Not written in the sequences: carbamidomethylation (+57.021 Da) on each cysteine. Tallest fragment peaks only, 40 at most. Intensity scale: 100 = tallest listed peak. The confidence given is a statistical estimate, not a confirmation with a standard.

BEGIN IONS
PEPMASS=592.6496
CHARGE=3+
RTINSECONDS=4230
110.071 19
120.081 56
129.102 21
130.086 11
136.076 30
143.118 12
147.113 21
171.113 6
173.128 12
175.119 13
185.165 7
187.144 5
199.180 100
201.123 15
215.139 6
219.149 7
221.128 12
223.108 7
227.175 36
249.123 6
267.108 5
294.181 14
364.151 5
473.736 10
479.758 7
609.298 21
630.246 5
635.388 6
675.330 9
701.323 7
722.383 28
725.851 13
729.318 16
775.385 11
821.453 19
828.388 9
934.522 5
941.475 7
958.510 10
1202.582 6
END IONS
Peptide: LIVTFDEHVISNNFK
Probability: 0.99
Elemental formula: C82H126N20O24 | Precursor error: +0.9 ppm | Cleavages seen: 10 of 14 | Protein: Rap1 GTPase-activating protein 1 (RAP1GAP, P47736) | Species: Homo sapiens | Neutral mass: 1774.927 Da
Peak assignments: 147.113 y1 +K | 294.181 y2 +F | 609.298 y5 +SNN | 722.383 y6 +I | 821.453 y7 +V | 958.510 y8 +H | 479.758 y8²⁺ | 1202.582 y10 +DE | 675.330 y11²⁺ +F | 725.851 y12²⁺ +T | 775.385 y13²⁺ +V | 227.175 b2 +LI | 129.102 y1-H2O | 130.086 y1-NH3 | 941.475 y8-NH3 | 199.180 a2 | 173.128 int VT-CO | 201.123 int VT | 221.128 int TF-CO | 249.123 int TF | 267.108 int EH | 364.151 int TFD | 110.071 imm. H | 120.081 imm. F

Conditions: Source species: Homo sapiens. The sample: strain: VCaP; material: prostate cancer cell line. Digestion of the proteins employed trypsin. Spectra were recorded on Q Exactive Plus using HCD fragmentation.